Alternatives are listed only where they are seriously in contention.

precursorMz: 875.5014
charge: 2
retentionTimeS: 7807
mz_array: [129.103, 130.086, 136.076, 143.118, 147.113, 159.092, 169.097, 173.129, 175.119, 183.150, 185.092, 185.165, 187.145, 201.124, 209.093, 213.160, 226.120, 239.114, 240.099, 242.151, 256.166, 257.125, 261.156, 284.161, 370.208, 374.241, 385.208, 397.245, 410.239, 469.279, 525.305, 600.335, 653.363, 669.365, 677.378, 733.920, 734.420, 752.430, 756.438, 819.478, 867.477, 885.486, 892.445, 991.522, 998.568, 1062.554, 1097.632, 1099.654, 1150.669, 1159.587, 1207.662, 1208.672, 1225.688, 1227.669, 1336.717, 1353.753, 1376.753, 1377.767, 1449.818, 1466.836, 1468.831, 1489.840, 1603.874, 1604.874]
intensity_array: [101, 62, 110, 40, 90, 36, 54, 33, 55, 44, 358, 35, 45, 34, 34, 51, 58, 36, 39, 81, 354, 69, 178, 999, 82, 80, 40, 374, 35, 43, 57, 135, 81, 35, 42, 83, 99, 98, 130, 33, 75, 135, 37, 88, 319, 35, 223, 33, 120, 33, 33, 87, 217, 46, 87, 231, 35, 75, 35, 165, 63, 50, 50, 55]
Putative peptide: (ac)-AAVLQQVLERPELNK
Reliability: firm
PTMs: acetylation on the N-terminus
Mass error: +5.6 ppm
Share of listed intensity explained: 82%
Organism: Mus musculus
Measured neutral mass: 1748.988 Da
Marked peaks:
147.113	y1
261.156	y2
374.241	y3
600.335	y5
756.438	y6
885.486	y7
998.568	y8
1097.632	y9
1225.688	y10
1353.753	y11
677.378	y11++
1466.836	y12
733.920	y12++
185.092	b2
284.161	b3
397.245	b4
525.305	b5
653.363	b6
752.430	b7
1150.669	b10
1376.753	b12
1489.840	b13
1603.874	b14
129.103	y1-H2O
130.086	y1-NH3
867.477	y7-H2O
1208.672	y10-NH3
1336.717	y11-NH3
1449.818	y12-NH3
734.420	b7-H2O
256.166	a3
185.165	int(VL-CO)
213.160	int(VL)
242.151	int(LQ)
257.125	int(QQ)
370.208	int(LQQ)
469.279	int(VLQQ)
1604.874	b14 M+1

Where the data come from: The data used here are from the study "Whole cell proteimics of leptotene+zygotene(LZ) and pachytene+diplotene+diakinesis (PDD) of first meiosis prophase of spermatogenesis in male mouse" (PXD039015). Derived from Mus musculus. Digest: trypsin. Run on Q Exactive Plus, fragmented with HCD.